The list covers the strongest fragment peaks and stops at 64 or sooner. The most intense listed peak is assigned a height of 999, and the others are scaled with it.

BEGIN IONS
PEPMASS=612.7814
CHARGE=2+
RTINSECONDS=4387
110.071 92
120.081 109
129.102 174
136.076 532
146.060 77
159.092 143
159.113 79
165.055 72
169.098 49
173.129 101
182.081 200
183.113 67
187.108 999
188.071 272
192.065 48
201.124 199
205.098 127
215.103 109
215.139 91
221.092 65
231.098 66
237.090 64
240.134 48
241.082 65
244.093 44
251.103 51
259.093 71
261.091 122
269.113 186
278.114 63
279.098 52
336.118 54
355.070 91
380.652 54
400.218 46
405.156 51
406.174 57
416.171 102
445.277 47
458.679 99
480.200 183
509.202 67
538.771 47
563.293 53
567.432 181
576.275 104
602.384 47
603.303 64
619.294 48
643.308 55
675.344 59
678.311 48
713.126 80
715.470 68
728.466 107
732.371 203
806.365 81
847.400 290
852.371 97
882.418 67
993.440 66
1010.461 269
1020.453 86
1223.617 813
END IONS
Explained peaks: {"136.076": "immonium Y", "159.092": "immonium W", "187.108": "a2", "205.098": "y1", "215.103": "b2", "336.118": "internal-YDG", "400.218": "internal-DGVK", "576.275": "y4", "675.344": "y5", "732.371": "y6", "847.400": "y7", "993.440": "y8-NH3", "1010.461": "y8", "1020.453": "b9"}
Ranking:
1. DVYDGVKDQW [almost certain]
Modifications: none | Molecular formula: C55H77N13O19 | Calculated monoisotopic mass: 1223.5459 Da | Source protein: Kelch-like protein 3 (KLHL3, Q9UH77) | Protein's organism: Homo sapiens | Observed mass: 1223.548 Da | Order not shown by the fragments: D1-V2, K7-Q9

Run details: Sample from Homo sapiens. The sample: material: primary tumor tissue (large intestine); clinical group: colorectal adenocarcinoma; extract: HLA class I peptides (W6/32 immunoprecipitation). There was no protease digestion in this experiment. Instrument | Orbitrap Ascend.